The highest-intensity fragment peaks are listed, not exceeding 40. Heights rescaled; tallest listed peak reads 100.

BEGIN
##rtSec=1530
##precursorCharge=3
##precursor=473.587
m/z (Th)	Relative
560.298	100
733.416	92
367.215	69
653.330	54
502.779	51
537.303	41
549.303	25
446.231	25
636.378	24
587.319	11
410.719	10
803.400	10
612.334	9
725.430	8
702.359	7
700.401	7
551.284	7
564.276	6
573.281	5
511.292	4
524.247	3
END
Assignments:
y7^2+: 410.719
y8^2+: 446.231
y9^2+: 502.779
y10^2+: 560.298
y11^2+: 653.330
y6-NH3: 702.359
y7-NH3: 803.400
y10-H2O^2+: 551.284
Match: LWDLATGETTRR (prob. 90%)
Modifications: none
Elemental formula: C61H99N19O20
Calculated mass: 1417.7314 Da
Matched intensity: 46%
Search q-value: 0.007
Observed mass: 1417.739 Da
Order taken from the database: T6-R12

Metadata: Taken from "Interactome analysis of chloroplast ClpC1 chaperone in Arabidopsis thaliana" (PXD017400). This one is from Arabidopsis thaliana. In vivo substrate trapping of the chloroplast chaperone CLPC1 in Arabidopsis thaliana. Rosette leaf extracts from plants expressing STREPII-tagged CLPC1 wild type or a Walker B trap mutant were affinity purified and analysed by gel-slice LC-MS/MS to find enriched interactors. The protease used was trypsin. Which instrument? Q Exactive.